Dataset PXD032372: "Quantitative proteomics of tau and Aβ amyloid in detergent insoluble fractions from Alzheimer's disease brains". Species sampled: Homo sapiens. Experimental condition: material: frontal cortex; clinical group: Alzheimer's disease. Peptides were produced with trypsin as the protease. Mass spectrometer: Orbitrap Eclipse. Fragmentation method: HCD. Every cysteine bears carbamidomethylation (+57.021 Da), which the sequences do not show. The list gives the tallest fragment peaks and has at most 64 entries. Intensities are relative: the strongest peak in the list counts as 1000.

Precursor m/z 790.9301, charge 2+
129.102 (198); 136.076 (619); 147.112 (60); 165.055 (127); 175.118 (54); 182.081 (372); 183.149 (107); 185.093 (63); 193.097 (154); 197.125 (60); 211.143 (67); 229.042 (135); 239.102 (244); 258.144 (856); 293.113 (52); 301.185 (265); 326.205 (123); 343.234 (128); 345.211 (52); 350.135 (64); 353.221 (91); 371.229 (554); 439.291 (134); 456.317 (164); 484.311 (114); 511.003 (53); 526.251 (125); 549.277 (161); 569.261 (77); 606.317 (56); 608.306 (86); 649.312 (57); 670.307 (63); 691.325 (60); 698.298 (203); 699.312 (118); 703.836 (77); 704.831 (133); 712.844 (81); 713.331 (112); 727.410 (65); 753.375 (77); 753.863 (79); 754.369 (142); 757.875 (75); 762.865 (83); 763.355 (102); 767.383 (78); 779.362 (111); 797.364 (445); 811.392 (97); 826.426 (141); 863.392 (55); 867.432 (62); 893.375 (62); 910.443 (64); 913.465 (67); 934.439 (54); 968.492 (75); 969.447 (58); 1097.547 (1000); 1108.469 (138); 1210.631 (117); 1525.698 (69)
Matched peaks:
y1	147.112
y3	301.185
y8	826.426
y9	913.465
y11	1097.547
y11²⁺	549.277
y12	1210.631
b3	258.144
b4	371.229
b5	484.311
y1-H2O	129.102
b4-H2O	353.221
a4	343.234
a5	456.317
internal PEAEV	526.251
Sequence: TGVLLPSSPEAEVPGK
Estimated probability: 90%
Formula: C70H117N17O24
Calculated monoisotopic mass: 1579.8457 Da
Intensity explained: 42%
Source protein: NUAK family SNF1-like kinase 1 (NUAK1, O60285)
Species: Homo sapiens
Precursor neutral mass: 1579.846 Da
Residues the ladder does not order: T1-V3, P6-S7, P9-V13, P14-G15